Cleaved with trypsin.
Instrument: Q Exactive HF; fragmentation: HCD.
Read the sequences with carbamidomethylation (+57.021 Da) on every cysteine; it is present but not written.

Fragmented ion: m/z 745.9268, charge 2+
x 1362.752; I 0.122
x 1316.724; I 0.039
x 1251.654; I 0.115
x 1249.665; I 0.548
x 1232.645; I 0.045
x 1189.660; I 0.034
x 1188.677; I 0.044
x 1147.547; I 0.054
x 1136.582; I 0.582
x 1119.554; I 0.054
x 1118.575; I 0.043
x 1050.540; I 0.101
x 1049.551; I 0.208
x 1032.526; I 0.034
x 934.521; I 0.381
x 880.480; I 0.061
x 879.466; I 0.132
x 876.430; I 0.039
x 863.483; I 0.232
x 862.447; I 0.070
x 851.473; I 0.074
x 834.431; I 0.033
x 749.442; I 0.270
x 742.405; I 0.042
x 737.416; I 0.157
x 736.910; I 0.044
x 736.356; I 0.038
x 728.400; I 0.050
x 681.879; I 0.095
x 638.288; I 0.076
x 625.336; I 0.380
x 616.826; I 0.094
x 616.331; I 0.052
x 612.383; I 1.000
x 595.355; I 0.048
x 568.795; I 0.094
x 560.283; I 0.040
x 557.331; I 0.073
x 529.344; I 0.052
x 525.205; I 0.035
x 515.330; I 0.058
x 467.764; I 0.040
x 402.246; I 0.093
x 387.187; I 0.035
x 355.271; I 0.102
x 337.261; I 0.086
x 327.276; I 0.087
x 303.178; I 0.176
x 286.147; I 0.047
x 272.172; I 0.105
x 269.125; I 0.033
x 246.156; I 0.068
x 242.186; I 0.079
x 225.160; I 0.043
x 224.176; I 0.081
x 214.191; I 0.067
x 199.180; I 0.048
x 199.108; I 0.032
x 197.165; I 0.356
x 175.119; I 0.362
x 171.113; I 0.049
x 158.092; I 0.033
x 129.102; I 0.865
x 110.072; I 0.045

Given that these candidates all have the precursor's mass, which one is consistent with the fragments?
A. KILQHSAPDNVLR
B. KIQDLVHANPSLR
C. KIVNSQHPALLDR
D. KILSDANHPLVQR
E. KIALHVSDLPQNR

It's D: KILSDANHPLVQR. Matched b and y fragment ions: 11 for A, 7 for B, 7 for C, 23 for D and 7 for E.

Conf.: secure, 99%
Peak identities: immonium H at 110.072, y1-NH3 at 158.092, y1 at 175.119, a2 at 214.191, b2-H2O at 224.176, b2-NH3 at 225.160, b2 at 242.186, y2 at 303.178, a3 at 327.276, b3-H2O at 337.261, b3 at 355.271, int LSDA at 387.187, y3 at 402.246, y8 2+ at 467.764, y4 at 515.330, b5 at 557.331, y10-NH3 2+ at 560.283, y10 2+ at 568.795, y5-NH3 at 595.355, y5 at 612.383, y11-H2O 2+ at 616.331, y11-NH3 2+ at 616.826, y11 2+ at 625.336, y12 2+ at 681.879, precursor-NH3 2+ at 737.416, b7 at 742.405, y6 at 749.442, a8 at 851.473, b8-NH3 at 862.447, y7 at 863.483, b8 at 879.466, y8 at 934.521, y9-NH3 at 1032.526, y9 at 1049.551, y10-H2O at 1118.575, y10-NH3 at 1119.554, y10 at 1136.582, b11 at 1188.677, y11-NH3 at 1232.645, y11 at 1249.665, b12 at 1316.724, y12 at 1362.752